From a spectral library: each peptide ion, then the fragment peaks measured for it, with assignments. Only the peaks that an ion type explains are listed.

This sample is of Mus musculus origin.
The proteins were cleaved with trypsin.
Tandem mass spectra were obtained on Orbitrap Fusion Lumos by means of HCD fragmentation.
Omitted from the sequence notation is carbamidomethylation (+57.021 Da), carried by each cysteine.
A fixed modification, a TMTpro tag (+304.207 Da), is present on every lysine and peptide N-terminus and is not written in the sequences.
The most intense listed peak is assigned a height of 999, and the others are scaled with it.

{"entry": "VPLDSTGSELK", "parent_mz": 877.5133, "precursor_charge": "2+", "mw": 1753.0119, "mass": [183.15, 211.14, 305.21, 326.17, 376.29, 404.28, 413.20, 451.32, 564.40, 614.42, 693.45, 729.45, 780.48, 837.50, 938.55, 1025.58, 1122.59, 1140.61, 1190.61, 1253.69, 1303.72, 1332.73, 1350.74], "i": [30, 24, 374, 34, 575, 999, 26, 391, 158, 37, 59, 127, 69, 154, 58, 231, 27, 87, 90, 26, 37, 83, 529], "assignment": ["internal PL-28", "internal PL", "tag ion", "internal PLD", "a1", "b1", "internal PLDS", "y1", "y2", "b3", "y3", "b4", "y4", "y5", "y6", "y7", "y8-18", "y8", "b9", "y9", "b10", "y10-18", "y10"]}
Confidence: 0.99

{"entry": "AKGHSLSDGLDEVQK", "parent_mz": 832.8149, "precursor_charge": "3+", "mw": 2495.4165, "mass": [305.21, 348.26, 376.25, 451.32, 501.82, 545.34, 562.35, 579.38, 601.88, 636.40, 678.45, 702.91, 731.42, 807.49, 826.81, 845.47, 909.99, 922.52, 959.53, 1002.63, 1023.56, 1092.62, 1294.68, 1404.82, 1407.76, 1689.95], "i": [563, 144, 306, 888, 433, 569, 229, 752, 271, 151, 332, 999, 170, 427, 269, 569, 260, 269, 249, 135, 180, 458, 198, 121, 128, 136], "assignment": ["tag ion", "a1", "b1", "y1", "b4(2+)", "b5(2+)", "y2-17", "y2", "b6(2+)", "b7-18(2+)", "y3", "b8(2+)", "b9(2+)", "y4", "parent-18(3+)", "b11(2+)", "b12(2+)", "y5", "b13(2+)", "b4", "b14(2+)", "y7", "y9", "b8", "y10", "b11"]}
Confidence: 0.99